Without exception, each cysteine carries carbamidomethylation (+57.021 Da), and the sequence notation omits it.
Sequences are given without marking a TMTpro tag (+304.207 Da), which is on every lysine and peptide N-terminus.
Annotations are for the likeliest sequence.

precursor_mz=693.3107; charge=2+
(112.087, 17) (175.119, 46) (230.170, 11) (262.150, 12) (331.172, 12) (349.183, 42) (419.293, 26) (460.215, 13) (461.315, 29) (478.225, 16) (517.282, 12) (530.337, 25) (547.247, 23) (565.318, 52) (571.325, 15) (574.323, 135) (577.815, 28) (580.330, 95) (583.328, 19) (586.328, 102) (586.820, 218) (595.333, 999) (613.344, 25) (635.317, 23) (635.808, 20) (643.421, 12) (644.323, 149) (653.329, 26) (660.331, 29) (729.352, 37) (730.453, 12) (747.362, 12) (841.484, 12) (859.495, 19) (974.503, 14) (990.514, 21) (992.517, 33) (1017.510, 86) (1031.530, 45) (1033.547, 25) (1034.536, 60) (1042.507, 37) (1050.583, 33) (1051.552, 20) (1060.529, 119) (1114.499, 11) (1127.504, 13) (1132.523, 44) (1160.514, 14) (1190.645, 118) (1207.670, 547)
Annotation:
175.119: y(1) +R
262.150: y(2) +S
461.315: b(1) +R
331.172: y(3)-H3PO4
460.215: y(4)-H3PO4
547.247: y(5)-H3PO4
660.331: y(6)-H3PO4
530.337: b(2)-H3PO4
643.421: b(3)-H3PO4
730.453: b(4)-H3PO4
859.495: b(5)-H3PO4
644.323: p-H3PO4(2+)
112.087: imm. R-NH3
Possible identities:
1. RS[Phospho]ISES[Phospho]SR (prob. 75%)
2. RS[Phospho]IS[Phospho]ESSR (prob. 10%)
3. RS[Phospho]ISESS[Phospho]R (prob. 5%)
The fragments leave the site open.
Source protein: Pinin (Pnn, O35691)
Location: 697-704
Precursor neutral mass: 1384.607 Da

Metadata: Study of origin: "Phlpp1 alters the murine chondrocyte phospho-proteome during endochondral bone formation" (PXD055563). Organism(s): Mus musculus. Sample details: material: chondrocytes; extract: phosphopeptide enriched (Fe-NTA); fraction: 12. The digesting enzyme was trypsin. Spectrometer: Orbitrap Fusion Lumos.